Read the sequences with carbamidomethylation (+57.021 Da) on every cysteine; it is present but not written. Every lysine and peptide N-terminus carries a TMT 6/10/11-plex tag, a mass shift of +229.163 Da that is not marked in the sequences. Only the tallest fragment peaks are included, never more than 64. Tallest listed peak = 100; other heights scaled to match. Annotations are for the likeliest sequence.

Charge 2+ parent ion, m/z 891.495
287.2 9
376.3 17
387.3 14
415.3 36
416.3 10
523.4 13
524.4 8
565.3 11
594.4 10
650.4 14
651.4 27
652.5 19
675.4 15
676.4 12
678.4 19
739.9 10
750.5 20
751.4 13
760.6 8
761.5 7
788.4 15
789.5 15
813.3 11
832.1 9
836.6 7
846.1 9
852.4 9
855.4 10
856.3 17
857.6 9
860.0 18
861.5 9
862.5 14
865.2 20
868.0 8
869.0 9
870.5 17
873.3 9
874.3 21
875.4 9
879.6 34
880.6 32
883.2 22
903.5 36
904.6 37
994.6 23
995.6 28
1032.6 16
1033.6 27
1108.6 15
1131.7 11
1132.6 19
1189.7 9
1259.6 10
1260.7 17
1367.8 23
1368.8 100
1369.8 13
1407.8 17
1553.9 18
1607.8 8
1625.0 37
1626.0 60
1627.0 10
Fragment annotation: 287.2 b1, 376.3 y1, 387.3 a2, 415.3 b2, 416.3 b2 13C, 523.4 y2, 594.4 y3, 651.4 y4, 675.4 b4, 750.5 y5, 751.4 y5 13C, 760.6 a5, 788.4 b5, 861.5 y6-H2O, 879.6 y6, 903.5 b6, 994.6 y7, 1032.6 b7, 1131.7 b8, 1259.6 b10, 1367.8 y10
ID: GQPYIDEVGAFK
Estimated probability: 99%
Modified residues: only the fixed ones | Cleavages seen: 10 of 11 | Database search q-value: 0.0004 | Protein's organism: Mus musculus | Neutral mass: 1780.975 Da | Stretches of unproven order: P3-Y4

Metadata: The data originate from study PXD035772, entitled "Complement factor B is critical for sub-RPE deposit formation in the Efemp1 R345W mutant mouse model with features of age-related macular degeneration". Sample from Mus musculus. Proteolysis: trypsin. Recorded with CID fragmentation (instrument: Orbitrap Fusion Lumos). Fragment tolerance: 0.5 m/z.